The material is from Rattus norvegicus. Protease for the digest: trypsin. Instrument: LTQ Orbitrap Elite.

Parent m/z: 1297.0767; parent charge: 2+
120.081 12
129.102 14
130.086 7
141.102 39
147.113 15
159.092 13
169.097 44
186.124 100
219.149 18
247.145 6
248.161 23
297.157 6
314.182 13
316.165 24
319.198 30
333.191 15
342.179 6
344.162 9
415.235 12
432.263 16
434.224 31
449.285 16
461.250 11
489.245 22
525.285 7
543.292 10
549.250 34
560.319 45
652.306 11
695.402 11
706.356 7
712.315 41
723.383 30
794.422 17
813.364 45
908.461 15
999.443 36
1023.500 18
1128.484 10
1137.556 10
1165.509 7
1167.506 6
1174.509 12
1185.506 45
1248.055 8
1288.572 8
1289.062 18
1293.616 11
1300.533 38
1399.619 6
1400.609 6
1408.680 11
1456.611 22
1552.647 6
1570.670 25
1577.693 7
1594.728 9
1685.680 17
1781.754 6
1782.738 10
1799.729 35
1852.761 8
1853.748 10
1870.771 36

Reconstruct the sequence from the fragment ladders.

The precursor sits at m/z 1297.0767 with charge 2+, so the neutral mass is 2592.139 Da.

The y series goes from the C-terminus, and its starting value is water plus a proton (19.018):
y1 147.113: +128.095 = K
y2 248.161: +101.048 = T
y3 319.198: +71.037 = A
y4 434.224: +115.026 = D
y5 549.250: +115.026 = D
y6 712.315: +163.065 = Y
y7 813.364: +101.049 = T
y8 999.443: +186.079 = W
y9 1128.484: +129.041 = E
y10 1185.506: +57.022 = G
y11 1300.533: +115.027 = D
y13 1456.611: +156.078 = tentatively G + V, order unknown
y14 1570.670: +114.059 = N
y15 1685.680: +115.010 = D
y16 1799.729: +114.049 = N
y17 1870.771: +71.042 = A
Remainder from the last y ion to MH+: 722.38 = a gap of unknown composition

Take a proton (1.007) as the start and read the b series from the N-terminus:
b2 247.145: +246.138 = tentatively F + V, order unknown
b3 432.263: +185.118 = K(+57.02)
b4 560.319: +128.056 = Q
b5 723.383: +163.064 = Y
b6 794.422: +71.039 = A
b7 908.461: +114.039 = N
b8 1023.500: +115.039 = D
b? 1293.616: +270.116 = a gap of unknown composition

Sequence with mass gaps: (246.138 Da)K(cam)QYANDN(156.078 Da)DGEWTYDDATK.

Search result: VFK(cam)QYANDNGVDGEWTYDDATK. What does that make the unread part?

VF accounts for the 246.138 gap (calc. 246.137).
GV accounts for the 156.078 gap (calc. 156.090).
Whole peptide: calculated 2592.140 Da, measured 2592.139.

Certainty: highly likely, 90%
Ions assigned: 147.113: y1+ +K | 248.161: y2+ +T | 319.198: y3+ +A | 434.224: y4+ +D | 549.250: y5+ +D | 712.315: y6+ +Y | 813.364: y7+ +T | 999.443: y8+ +W | 1128.484: y9+ +E | 1185.506: y10+ +G | 1300.533: y11+ +D | 1456.611: y13+ +GV | 1570.670: y14+ +N | 1685.680: y15+ +D | 1799.729: y16+ +N | 1870.771: y17+ +A | 247.145: b2+ +VF | 432.263: b3+ +K(cam) | 560.319: b4+ +Q | 723.383: b5+ +Y | 794.422: b6+ +A | 908.461: b7+ +N | 1023.500: b8+ +D | 1293.616: b11+ +NGV | 1594.728: b14+ +DGE | 129.102: y1-H2O+ | 130.086: y1-NH3+ | 1167.506: y10-H2O+ | 1552.647: y14-H2O+ | 1852.761: y17-H2O+ | 1853.748: y17-NH3+ | 415.235: b3-NH3+ | 543.292: b4-NH3+ | 706.356: b5-NH3+ | 1577.693: b14-NH3+ | 219.149: a2+ | 1288.572: prec-NH3++ | 314.182: int(K(cam)Q) | 333.191: int(FK(cam)) | 461.250: int(FK(cam)Q) | 120.081: immonium F | 159.092: immonium W